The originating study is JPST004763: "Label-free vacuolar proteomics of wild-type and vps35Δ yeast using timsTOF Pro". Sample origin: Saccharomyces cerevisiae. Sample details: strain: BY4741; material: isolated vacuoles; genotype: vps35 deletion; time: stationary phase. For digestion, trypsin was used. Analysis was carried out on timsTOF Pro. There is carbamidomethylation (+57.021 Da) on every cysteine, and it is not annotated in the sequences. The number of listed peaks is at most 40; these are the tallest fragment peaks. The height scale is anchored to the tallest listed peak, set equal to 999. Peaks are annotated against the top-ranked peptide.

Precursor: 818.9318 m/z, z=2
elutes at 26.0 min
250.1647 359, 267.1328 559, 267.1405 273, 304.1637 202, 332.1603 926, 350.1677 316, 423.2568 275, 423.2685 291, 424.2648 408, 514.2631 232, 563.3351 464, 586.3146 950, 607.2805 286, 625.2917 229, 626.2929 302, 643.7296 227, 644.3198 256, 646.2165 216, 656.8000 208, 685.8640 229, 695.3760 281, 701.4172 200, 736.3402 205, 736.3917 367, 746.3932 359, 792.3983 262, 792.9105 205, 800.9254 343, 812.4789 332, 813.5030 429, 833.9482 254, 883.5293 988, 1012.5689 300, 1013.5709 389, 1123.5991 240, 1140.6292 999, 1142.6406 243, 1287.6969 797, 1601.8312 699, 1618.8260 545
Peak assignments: b3-H2O+ (332.1603), b3+ (350.1677), y3+ (423.2568), y4+ (586.3146), b5-H2O+ (607.2805), b5+ (625.2917), y11-H2O++ (685.8640), b6-H2O+ (736.3402), y12-H2O++ (736.3917), y6+ (812.4789), y7+ (883.5293), y8+ (1012.5689), y9-NH3+ (1123.5991), y9+ (1140.6292), y10+ (1287.6969)
Putative peptide: FTTFQEALLYLYK [almost certain]
Calculated monoisotopic mass: 1635.8548 Da | Precursor error: -3.5 ppm | Matched intensity: 48% | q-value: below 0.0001 | Source protein: Peroxisomal adenine nucleotide transporter 1 (ANT1, Q06497) | Neutral mass: 1635.849 Da | Order not shown by the fragments: F1-T3, L11-K13